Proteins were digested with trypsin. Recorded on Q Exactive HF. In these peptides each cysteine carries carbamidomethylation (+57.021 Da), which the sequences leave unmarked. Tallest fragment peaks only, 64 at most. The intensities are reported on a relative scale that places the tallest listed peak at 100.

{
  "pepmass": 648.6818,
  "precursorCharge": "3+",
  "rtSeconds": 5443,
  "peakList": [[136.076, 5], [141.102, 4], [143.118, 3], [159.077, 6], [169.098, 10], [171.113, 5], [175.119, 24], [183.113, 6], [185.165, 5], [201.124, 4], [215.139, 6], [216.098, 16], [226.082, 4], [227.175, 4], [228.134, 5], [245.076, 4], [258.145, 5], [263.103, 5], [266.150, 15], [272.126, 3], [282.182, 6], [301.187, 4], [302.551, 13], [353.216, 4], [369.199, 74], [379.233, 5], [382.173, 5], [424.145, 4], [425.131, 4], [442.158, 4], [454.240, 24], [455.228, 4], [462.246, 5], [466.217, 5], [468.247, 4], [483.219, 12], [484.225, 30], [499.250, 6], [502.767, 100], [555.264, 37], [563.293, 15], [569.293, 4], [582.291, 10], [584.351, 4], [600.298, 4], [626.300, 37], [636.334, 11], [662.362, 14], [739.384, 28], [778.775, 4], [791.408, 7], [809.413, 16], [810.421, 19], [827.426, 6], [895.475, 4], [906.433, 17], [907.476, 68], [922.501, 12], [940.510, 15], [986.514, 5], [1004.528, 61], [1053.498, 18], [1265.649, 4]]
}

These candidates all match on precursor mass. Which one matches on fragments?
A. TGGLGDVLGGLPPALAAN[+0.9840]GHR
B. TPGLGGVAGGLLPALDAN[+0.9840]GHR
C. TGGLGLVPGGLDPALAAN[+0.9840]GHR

TGGLGDVLGGLPPALAAN[+0.9840]GHR, listed as A.

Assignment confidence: 99%
Ions assigned: 175.12: y1+, 369.20: y3+, 484.23: y4+, 555.26: y5+, 626.30: y6+, 739.38: y7+, 810.42: y8+, 907.48: y9+, 454.24: y9++, 1004.53: y10+, 502.77: y10++, 159.08: b2+, 216.10: b3+, 600.30: b7+, 827.43: b10+, 940.51: b11+, 466.22: y4-H2O+, 483.22: b6-H2O+, 582.29: b7-H2O+, 809.41: b10-H2O+, 922.50: b11-H2O+, 141.10: internal PA-CO, 143.12: internal GL-CO, 169.10: internal PA, 171.11: internal GL, 228.13: internal GGL, 266.15: internal PPA, 272.13: internal GDV, 282.18: internal PAL, 353.22: internal PALA, 379.23: internal LPPA